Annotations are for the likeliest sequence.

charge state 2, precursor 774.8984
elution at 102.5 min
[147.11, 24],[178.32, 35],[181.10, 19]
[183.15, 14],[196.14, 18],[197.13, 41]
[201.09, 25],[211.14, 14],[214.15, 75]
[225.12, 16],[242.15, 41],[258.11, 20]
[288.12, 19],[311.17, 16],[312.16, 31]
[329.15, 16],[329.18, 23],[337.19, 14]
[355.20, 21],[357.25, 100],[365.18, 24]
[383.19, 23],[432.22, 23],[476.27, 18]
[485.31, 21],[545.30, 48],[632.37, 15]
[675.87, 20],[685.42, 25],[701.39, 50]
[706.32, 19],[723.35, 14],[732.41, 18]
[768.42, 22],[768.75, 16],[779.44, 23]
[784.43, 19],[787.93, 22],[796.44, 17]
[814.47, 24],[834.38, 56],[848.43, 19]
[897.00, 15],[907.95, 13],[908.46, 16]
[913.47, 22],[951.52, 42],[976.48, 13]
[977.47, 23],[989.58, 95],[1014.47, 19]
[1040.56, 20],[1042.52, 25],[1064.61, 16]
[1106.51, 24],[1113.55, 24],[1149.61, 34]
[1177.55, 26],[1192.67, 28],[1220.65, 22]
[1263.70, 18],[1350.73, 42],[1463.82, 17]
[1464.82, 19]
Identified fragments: {"y1 +K": 147.11, "y5": 485.31, "y6 +F": 632.37, "y7 +F": 779.44, "y9 +PI": 989.58, "y10 +C[Carbamidomethyl]": 1149.61, "y11 +A": 1220.65, "b4": 329.15}
Best candidate: AAGEAC[Carbamidomethyl]PIFFGPALK
ID confidence: fairly high
PTMs: carbamidomethylation on C6
Elemental formula: C72H109N17O19S
Calculated monoisotopic mass: 1547.7806 Da
Precursor mass error: +1.0 ppm
Intensity explained: 15%
Observed mass: 1547.782 Da
Apparently also in the isolation window: QLSAESIQLSAGAIHEGASIPLK, 3+, precursor 774.09. Ions: b2 242.15, b3 329.18, y3 357.25, y7 685.42, y8 814.47, y9 951.52, y10 1064.61, y12 1192.67, y13 1263.70, y14 1350.73, y15 1463.82

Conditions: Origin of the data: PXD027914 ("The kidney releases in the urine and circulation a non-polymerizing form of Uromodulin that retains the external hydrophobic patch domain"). Experimental condition: organism: Homo sapiens; method: Orbitrap Fusion Lumos, trypsin digest, EThcD. The protease used was trypsin. The fragmentation method was HCD.